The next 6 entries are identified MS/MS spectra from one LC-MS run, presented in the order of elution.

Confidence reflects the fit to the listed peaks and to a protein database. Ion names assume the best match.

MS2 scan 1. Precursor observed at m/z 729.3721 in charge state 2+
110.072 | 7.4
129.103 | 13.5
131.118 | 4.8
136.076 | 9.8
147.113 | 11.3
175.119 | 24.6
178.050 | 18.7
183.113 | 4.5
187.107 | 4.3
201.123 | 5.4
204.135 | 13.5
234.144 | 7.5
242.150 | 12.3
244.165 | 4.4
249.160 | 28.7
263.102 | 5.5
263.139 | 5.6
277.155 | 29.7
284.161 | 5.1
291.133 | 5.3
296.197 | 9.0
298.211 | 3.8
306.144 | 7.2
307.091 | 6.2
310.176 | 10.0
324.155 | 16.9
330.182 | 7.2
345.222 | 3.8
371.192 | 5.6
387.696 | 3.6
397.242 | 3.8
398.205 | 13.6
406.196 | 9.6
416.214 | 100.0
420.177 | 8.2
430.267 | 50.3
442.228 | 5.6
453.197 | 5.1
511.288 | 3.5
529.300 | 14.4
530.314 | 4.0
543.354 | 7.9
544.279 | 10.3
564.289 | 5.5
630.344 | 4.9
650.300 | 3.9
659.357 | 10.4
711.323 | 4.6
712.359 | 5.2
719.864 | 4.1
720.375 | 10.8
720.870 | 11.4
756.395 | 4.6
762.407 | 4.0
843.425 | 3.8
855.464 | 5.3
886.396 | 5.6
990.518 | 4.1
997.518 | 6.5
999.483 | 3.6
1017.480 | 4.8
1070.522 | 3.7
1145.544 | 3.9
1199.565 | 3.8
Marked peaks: 175.119 is y1; 530.314 is y4; 659.357 is y5; 387.696 is y6++; 544.279 is y9++; 242.150 is b2; 371.192 is b3; 442.228 is b4; 886.396 is y7-NH3; 999.483 is y8-NH3; 1070.522 is y9-NH3; 1199.565 is y10-NH3; 720.375 is precursor-H2O++; 720.870 is precursor-H2O++ isotope
Best match: LQEALEDERQAR (0.99)
Matched intensity: 18% | Cleavages seen: 7 of 11 | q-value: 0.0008 | Stretches of unproven order: L1-Q2, L5-E6, R9-A11

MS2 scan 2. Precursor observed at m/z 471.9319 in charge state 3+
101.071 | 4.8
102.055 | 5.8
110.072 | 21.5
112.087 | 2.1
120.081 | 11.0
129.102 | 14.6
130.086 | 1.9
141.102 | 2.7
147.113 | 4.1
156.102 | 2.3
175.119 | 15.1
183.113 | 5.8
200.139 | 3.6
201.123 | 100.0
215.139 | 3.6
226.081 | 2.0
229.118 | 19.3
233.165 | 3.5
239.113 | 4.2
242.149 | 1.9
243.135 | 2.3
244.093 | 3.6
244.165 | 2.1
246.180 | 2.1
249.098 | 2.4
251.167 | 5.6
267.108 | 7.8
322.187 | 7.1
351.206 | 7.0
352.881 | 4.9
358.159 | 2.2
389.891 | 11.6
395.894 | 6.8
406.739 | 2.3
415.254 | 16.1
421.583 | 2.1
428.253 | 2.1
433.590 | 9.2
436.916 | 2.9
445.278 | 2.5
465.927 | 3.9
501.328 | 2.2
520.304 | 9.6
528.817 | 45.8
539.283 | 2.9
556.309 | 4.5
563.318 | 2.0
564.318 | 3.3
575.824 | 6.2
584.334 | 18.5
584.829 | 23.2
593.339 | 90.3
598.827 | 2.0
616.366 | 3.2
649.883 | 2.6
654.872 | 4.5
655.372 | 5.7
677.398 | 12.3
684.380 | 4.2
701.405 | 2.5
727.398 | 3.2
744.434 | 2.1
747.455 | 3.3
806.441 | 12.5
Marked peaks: 175.119 is y1; 501.328 is y4; 251.167 is y4++; 701.405 is y6; 351.206 is y6++; 415.254 is y7++; 528.817 is y9++; 352.881 is y9+++; 593.339 is y10++; 395.894 is y10+++; 649.883 is y11++; 433.590 is y11+++; 229.118 is b2; 358.159 is b3; 684.380 is y6-NH3; 406.739 is y7-NH3++; 520.304 is y9-NH3++; 584.334 is y10-H2O++; 584.829 is y10-NH3++; 201.123 is a2; 465.927 is precursor-H2O+++; 200.139 is internal KA; 215.139 is internal LE-CO; 226.081 is internal EN-H2O; 243.135 is internal LE; 244.093 is internal EN; 428.253 is internal KAEV; 102.055 is E immonium; 112.087 is R-NH3 immonium
Best match: DLENLKAEVARR (0.99)
Matched intensity: 69% | Cleavages seen: 7 of 11 | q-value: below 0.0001 | Stretches of unproven order: N4-L5, A7-E8, V9-R11

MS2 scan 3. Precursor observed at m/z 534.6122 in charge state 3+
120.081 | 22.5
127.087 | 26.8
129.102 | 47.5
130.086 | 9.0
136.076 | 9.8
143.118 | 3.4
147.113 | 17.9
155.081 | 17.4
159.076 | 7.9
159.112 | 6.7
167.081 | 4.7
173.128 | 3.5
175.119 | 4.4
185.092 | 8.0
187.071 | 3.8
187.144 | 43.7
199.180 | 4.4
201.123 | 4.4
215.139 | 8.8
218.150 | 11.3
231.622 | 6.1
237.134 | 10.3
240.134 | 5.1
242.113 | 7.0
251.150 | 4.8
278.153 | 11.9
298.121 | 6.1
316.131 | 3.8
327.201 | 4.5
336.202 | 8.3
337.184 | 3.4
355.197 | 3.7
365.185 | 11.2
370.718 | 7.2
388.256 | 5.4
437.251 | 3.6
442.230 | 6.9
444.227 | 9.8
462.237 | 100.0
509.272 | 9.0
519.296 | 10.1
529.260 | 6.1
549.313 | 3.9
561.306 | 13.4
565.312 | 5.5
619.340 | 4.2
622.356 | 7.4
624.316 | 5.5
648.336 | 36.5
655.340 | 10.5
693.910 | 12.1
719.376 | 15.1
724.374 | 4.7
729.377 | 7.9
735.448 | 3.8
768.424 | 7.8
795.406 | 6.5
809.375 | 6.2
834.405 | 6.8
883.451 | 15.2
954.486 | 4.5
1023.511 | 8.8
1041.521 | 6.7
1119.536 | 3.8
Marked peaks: 147.113 is y1; 278.153 is y2; 365.185 is y3; 462.237 is y4; 231.622 is y4++; 561.306 is y5; 648.336 is y6; 719.376 is y7; 834.405 is y8; 1119.536 is y11; 624.316 is y12++; 724.374 is y14++; 155.081 is b2; 242.113 is b3; 355.197 is b4; 655.340 is b7; 768.424 is b8; 883.451 is b9; 442.230 is b9++; 954.486 is b10; 1041.521 is b11; 129.102 is y1-H2O; 130.086 is y1-NH3; 444.227 is y4-H2O; 337.184 is b4-H2O; 1023.511 is b11-H2O; 127.087 is a2; 327.201 is a4; 159.076 is internal AS; 167.081 is internal PS-H2O; 173.128 is internal SL-CO; 185.092 is internal PS; 187.071 is internal DA; 201.123 is internal SL; 298.121 is internal PSM-H2O; 316.131 is internal PSM
Best match: GPSLKGDLDASVPSMK (0.99)
Matched intensity: 66% | Cleavages seen: 13 of 15 | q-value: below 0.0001 | Protein match: Neuroblast differentiation-associated protein AHNAK (AHNAK, Q09666) | Stretches of unproven order: G1-P2, G6-D7

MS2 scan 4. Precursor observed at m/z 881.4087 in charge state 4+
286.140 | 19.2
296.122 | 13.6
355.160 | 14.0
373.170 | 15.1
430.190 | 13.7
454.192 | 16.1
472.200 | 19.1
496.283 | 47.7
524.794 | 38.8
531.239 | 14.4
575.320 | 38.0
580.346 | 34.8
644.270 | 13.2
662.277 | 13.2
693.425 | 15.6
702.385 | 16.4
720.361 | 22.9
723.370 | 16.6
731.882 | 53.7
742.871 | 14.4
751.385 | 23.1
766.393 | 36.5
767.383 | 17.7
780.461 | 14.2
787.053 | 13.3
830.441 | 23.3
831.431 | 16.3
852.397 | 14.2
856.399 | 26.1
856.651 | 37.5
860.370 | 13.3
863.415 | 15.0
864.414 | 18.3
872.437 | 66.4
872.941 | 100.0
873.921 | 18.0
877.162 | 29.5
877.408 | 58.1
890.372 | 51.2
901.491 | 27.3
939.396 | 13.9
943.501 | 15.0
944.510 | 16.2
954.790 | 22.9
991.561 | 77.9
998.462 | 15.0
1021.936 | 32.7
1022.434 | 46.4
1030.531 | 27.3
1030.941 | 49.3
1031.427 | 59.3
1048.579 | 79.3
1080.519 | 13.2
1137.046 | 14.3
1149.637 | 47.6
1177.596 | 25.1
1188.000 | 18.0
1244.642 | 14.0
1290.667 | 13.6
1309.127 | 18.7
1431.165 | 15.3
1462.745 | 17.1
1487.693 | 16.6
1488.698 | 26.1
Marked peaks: 580.346 is y5; 693.425 is y6; 780.461 is y7; 991.561 is y9; 496.283 is y9++; 1048.579 is y10; 524.794 is y10++; 1149.637 is y11; 575.320 is y11++; 1462.745 is y14; 731.882 is y14++; 872.437 is y17++; 1137.046 is y21++; 1431.165 is y27++; 286.140 is b3; 373.170 is b4; 430.190 is b5; 531.239 is b6; 662.277 is b7; 890.372 is b17++; 1030.941 is b20++; 723.370 is y14-NH3++; 766.393 is y15-H2O++; 1487.693 is y28-H2O++; 355.160 is b4-H2O; 644.270 is b7-H2O; 1021.936 is b20-H2O++; 1022.434 is b20-NH3++; 877.162 is precursor-NH3++++; 872.941 is y17++ isotope; 877.408 is precursor-NH3++++ isotope
Best match: TPSSGTMSSADDLDEREPPSPSETGPNSLGTFKK (0.90)
Matched intensity: 62% | Cleavages seen: 14 of 33 | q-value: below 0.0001 | Protein match: Rho GTPase-activating protein 29 (ARHGAP29, Q52LW3) | Stretches of unproven order: T1-S3, S8-L13, D14-E17, P18-S20, P21-E23, P26-N27, G30-K34

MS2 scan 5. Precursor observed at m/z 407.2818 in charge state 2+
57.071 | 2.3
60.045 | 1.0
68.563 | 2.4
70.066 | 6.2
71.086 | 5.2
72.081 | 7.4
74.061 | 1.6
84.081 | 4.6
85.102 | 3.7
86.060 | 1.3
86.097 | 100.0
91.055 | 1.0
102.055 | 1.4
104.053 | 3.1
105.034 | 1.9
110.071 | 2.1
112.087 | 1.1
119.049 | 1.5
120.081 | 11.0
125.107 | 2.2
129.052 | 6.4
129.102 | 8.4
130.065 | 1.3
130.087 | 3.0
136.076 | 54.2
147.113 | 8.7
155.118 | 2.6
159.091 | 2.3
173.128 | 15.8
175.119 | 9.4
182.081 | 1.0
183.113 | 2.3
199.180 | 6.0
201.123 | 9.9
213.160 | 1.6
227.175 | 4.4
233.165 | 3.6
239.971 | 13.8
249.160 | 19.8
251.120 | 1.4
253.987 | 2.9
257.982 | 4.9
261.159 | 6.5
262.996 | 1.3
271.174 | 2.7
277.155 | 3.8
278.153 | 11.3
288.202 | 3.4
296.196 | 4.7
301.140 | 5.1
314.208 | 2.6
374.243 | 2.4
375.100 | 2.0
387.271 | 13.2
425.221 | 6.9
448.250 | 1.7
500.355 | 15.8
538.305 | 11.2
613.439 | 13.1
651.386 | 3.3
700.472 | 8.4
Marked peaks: 175.119 is y1; 288.202 is y2; 387.271 is y3; 500.355 is y4; 613.439 is y5; 700.472 is y6; 201.123 is b2; 314.208 is b3; 271.174 is y2-NH3; 183.113 is b2-H2O; 296.196 is b3-H2O; 173.128 is a2; 199.180 is internal LL-CO; 213.160 is internal LV; 227.175 is internal LL; 60.045 is S immonium; 72.081 is V immonium; 86.097 is L/I immonium; 112.087 is R-NH3 immonium
Best match: LSLLVLR (0.98)
Matched intensity: 48% | Cleavages seen: 6 of 6 | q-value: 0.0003 | Stretches of unproven order: none

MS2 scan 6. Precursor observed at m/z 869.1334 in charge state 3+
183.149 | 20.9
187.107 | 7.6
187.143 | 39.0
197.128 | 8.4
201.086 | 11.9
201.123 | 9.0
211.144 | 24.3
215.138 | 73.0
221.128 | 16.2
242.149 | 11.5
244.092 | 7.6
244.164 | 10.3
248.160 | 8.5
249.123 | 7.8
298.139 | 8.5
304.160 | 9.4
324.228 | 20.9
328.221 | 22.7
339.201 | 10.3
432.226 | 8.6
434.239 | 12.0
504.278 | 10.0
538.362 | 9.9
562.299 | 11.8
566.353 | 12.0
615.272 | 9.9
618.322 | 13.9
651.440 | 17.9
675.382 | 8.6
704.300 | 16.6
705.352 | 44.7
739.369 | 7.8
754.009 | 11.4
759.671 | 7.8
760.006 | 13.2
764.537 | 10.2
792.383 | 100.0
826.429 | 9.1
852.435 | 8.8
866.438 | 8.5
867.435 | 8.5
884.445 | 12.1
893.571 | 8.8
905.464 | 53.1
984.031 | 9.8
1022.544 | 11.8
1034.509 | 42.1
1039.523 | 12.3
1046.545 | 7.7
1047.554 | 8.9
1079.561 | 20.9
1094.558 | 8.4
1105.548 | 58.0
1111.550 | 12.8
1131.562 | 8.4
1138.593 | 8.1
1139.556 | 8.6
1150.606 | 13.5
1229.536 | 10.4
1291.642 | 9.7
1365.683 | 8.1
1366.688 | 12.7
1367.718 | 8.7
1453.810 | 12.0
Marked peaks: 244.164 is y2; 826.429 is y7; 1022.544 is y9; 1079.561 is y10; 1150.606 is y11; 984.031 is y17++; 187.107 is b2; 298.139 is b3-H2O
Best match: VSEPLLWELFLQAGPVVNTHMPK (0.90)
Matched intensity: 9% | Cleavages seen: 7 of 22 | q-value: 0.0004 | Stretches of unproven order: V1-S2, E3-L6, W7-Q12, P15-V16, V17-M21, P22-K23

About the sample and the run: Organisms in this study: Homo sapiens and Mus musculus. Digestion enzyme: trypsin. Instrument of acquisition: Q Exactive.